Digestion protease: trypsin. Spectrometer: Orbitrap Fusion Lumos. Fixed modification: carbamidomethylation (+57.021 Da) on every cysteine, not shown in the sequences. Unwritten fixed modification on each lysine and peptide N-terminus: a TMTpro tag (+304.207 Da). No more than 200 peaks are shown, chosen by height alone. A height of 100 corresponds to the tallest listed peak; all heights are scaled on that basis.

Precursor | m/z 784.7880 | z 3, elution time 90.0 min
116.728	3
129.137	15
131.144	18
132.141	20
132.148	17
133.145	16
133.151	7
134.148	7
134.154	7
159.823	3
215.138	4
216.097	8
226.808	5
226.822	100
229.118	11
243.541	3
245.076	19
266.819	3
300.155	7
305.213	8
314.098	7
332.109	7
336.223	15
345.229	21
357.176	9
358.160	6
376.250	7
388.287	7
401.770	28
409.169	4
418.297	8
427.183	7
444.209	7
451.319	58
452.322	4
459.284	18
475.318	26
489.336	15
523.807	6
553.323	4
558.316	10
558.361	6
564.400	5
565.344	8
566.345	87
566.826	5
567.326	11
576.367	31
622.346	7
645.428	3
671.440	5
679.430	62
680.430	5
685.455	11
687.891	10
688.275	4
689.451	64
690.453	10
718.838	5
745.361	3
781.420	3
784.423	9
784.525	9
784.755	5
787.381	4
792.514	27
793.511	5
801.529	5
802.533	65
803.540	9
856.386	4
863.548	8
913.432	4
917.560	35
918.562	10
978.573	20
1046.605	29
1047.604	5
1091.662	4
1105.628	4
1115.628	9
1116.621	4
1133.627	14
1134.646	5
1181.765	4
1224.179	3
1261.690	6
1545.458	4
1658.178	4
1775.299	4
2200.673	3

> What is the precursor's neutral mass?
2351.342 Da, where the mass equals 3 times (m/z − 1.00728).

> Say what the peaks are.
451.32 y1+, 566.35 y2+, 679.43 y3+, 792.51 y4+, 863.55 y5+, 978.57 y6+, 1091.66 y7+, 376.25 b1+, 475.32 b2+, 576.37 b3+, 689.45 b4+, 802.53 b5+, 917.56 b6+, 1046.61 b7+, 1133.63 b8+, 1261.69 b9+, 558.36 b3-H2O+, 671.44 b4-H2O+, 1115.63 b8-H2O+, 215.14 TL internal, 216.10 SQ internal, 229.12 LD internal, 245.08 DE internal, 300.16 LDA internal, 314.10 DES-H2O internal, 332.11 DES internal, 357.18 QLD internal, 358.16 LDE internal, 444.21 SQLD internal, 305.21 tag ion, 129.14 tag reporter, 131.14 tag reporter, 132.14 tag reporter, 132.15 tag reporter, 133.15 tag reporter, 133.15 tag reporter, 134.15 tag reporter, 134.15 tag reporter, 452.32 y1+ iso1, 680.43 y3+ iso1, 690.45 b4+ iso1, 793.51 y4+ iso1, 803.54 b5+ iso1, 918.56 b6+ iso1, 1047.60 b7+ iso1

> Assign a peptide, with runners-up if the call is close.
AVTLLDESQLDALLDK
Probability: 99%

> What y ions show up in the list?
y1, y2, y3, y4, y5, y6 and y7.

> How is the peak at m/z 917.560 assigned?
The peak at m/z 917.560 is the ion b6+, which here means the first 6 residues (AVTLLD), charge 1+.

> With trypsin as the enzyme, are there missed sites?
No site was missed.